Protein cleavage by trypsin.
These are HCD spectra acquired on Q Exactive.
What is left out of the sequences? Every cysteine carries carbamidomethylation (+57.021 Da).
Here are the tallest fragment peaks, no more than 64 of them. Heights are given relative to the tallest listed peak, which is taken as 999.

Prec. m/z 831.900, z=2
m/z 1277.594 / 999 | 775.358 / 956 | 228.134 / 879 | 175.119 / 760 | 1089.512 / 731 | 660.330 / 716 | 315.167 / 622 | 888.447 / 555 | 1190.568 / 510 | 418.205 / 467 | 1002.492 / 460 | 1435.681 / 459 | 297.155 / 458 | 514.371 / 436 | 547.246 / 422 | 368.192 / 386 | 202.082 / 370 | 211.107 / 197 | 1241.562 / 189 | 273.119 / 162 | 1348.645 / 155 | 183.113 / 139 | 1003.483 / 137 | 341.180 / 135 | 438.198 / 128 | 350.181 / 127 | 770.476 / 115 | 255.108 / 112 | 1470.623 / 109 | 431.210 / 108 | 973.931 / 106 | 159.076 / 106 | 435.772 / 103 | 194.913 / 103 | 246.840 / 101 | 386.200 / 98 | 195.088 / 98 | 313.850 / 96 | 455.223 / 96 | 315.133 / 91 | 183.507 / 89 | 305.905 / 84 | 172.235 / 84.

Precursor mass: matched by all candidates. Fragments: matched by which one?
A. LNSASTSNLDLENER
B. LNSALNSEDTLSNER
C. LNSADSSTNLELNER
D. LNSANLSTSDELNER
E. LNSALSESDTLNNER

A; LNSASTSNLDLENER. Matching b and y ions: 16 for A, 9 for B, 11 for C, 12 for D and 10 for E.

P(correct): 99%
Peak identities: y1 +R 175.119; y3 +NE 418.205; y4 +E 547.246; y5 +L 660.330; y8 +NLD 1002.492; y9 +S 1089.512; y10 +T 1190.568; y11 +S 1277.594; y12 +A 1348.645; y13 +S 1435.681; b2 +LN 228.134; b3 +S 315.167; b4 +A 386.200; b8 775.358; b9 +L 888.447; b10 +D 1003.483; b2-NH3 211.107; b3-H2O 297.155; b4-H2O 368.192; b5-H2O 455.223; int. SA 159.076; int. NS 202.082; int. NSA-H2O 255.108; int. NSA 273.119